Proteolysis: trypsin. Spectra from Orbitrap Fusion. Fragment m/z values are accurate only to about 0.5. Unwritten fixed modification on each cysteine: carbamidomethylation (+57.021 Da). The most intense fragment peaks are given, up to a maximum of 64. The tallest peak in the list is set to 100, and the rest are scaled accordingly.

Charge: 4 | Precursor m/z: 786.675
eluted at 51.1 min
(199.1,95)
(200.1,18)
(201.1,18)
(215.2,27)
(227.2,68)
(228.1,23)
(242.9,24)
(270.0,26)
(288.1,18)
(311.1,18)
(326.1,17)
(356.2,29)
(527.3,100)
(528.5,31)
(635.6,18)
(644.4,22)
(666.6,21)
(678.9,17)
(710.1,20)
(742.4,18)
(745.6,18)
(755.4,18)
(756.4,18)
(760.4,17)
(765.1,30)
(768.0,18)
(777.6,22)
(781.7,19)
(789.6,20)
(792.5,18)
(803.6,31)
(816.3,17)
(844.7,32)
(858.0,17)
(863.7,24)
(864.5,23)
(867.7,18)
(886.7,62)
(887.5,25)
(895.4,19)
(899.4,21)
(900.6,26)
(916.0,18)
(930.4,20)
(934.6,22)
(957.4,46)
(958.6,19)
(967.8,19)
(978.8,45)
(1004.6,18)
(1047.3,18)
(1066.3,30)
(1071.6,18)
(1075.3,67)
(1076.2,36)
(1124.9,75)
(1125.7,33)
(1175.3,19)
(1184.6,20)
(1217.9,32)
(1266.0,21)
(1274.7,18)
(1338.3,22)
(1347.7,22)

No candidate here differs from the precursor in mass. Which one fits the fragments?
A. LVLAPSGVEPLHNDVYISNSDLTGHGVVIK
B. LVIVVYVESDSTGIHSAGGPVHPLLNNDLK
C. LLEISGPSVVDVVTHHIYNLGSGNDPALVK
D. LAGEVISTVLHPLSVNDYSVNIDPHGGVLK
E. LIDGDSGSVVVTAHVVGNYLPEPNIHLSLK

C fits best.

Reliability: near certain, 99%
Peak annotations: 527.3: y_5, 756.4: y_7, 900.6: y_9, 957.4: y_10, 1184.6: y_12, 1347.7: y_13, 678.9: y_19^3, 1075.3: y_20^2, 1124.9: y_21^2, 1217.9: y_23^2, 1266.0: y_24^2, 844.7: y_24^3, 863.7: y_25^3, 1338.3: y_26^2, 930.4: y_27^3, 227.2: b_2, 356.2: b_3, 765.1: b_15-H2O^2, 199.1: a_2, 528.5: y_5 iso1, 958.6: y_10 iso1